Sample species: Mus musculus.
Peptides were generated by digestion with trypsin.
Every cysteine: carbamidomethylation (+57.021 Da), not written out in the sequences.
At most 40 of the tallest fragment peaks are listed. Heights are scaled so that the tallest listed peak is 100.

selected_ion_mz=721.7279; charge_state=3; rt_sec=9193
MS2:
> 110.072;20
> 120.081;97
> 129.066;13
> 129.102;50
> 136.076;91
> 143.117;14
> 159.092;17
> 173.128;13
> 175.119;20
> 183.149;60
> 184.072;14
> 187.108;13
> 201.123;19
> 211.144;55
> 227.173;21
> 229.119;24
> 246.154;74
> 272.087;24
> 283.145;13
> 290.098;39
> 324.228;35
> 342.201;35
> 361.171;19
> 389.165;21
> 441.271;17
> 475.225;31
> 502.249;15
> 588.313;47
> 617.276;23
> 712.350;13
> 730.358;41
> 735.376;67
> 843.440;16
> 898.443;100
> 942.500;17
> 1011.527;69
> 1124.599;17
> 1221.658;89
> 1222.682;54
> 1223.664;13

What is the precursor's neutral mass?
The value is 2162.162 Da, the product of (m/z − 1.00728) and 3.

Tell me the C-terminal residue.
Arginine (R)

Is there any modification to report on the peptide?
No, none to report.

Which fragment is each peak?
175.119 = y1; 246.154 = y2; 475.225 = y4; 588.313 = y5; 735.376 = y6; 898.443 = y7; 1011.527 = y8; 1124.599 = y9; 1221.658 = y10; 290.098 = b3; 389.165 = b4; 502.249 = b5; 617.276 = b6; 730.358 = b7; 843.440 = b8; 942.500 = b9; 272.087 = b3-H2O; 712.350 = b7-H2O; 361.171 = a4; 183.149 = int PI-CO; 201.123 = int LD-CO; 211.144 = int PI; 227.173 = int IL; 229.119 = int LD; 324.228 = int PIL; 342.201 = int LDI; 441.271 = int VLDI; 120.081 = F immonium; 136.076 = Y immonium

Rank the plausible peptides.
1. SSDVLDILVPILYFLNDAR (confidence 99%)

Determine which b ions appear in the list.
b3, b4, b5, b6, b7, b8 and b9.

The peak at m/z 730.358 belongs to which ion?
m/z 730.358 is assigned as b7, that is, the first 7 residues (SSDVLDI), charge 1+.

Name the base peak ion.
The peak at m/z 898.443 is y7: the last 7 residues (YFLNDAR), charge 1+.